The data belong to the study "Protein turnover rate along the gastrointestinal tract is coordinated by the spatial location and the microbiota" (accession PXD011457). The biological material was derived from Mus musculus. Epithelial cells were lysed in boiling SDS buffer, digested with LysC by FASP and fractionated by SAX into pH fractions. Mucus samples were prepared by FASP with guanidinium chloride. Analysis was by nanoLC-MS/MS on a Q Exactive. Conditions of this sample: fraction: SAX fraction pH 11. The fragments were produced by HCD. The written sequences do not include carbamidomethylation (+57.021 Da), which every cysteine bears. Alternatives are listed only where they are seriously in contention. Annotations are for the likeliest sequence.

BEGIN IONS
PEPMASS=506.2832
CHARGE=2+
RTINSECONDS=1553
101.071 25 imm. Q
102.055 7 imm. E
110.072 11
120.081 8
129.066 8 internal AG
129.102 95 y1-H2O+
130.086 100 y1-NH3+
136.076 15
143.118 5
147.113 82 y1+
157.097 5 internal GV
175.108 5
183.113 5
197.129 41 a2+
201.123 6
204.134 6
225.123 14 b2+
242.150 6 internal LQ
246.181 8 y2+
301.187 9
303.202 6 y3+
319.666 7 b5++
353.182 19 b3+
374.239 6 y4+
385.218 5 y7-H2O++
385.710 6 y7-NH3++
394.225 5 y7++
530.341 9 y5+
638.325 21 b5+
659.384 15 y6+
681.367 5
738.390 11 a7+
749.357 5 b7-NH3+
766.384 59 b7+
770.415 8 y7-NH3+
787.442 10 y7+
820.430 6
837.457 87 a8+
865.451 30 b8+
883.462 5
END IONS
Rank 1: [Gln->pyro-Glu]-QLQERAGVK - 0.99
Modifications: cyclisation to pyroglutamate on the N-terminus; Chemical formula: C43H74N14O14; Precursor error: +0.9 ppm; Matched intensity: 89%; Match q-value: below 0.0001; Observed mass: 1010.552 Da; Order taken from the database: Q1-L2